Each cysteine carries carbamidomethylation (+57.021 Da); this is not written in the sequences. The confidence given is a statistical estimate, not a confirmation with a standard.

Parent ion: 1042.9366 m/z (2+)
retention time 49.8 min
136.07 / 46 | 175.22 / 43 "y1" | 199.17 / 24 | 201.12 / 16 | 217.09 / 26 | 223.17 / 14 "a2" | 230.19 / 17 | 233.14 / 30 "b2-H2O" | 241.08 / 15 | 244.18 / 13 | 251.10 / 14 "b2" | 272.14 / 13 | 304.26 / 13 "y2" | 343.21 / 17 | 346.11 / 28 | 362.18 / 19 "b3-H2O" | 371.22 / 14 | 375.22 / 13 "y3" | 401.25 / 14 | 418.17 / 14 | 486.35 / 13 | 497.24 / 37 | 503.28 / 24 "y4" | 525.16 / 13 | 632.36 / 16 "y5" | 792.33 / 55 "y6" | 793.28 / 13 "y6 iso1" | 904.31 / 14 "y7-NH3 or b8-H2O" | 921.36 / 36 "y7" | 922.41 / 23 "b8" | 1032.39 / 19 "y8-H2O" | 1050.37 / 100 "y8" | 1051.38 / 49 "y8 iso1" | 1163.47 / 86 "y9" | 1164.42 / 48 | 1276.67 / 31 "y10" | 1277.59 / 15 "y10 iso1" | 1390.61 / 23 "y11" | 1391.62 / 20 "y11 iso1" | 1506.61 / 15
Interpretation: YSEEAN(+0.98)NLIEECEQAER
Conf.: 20%
Not ruled out: YSEEANN(+0.98)LIEECEQAER (prob. 15%)
The fragments leave the site open.
Observed mass: 2083.859 Da

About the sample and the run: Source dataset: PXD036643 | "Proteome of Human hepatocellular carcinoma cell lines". This one is from Homo sapiens. Cells lysed in T-PER with sonication, FASP trypsin digestion, high-pH reversed-phase tip fractionation into six fractions; nanoLC C18 80-min gradient on Orbitrap Fusion Lumos, DDA with HCD and ion-trap MS2. Recorded for this sample: run type: fraction series; strain: HCCLM3; material: cultured cells; health: hepatocellular carcinoma; medium: DMEM with 10% fetal bovine serum; extract: whole-cell lysate tryptic peptides, high-pH reversed-phase fractionated; fraction: 1. Digestion enzyme: trypsin. The data were collected using HCD fragmentation. Fragment m/z values are accurate only to about 0.5.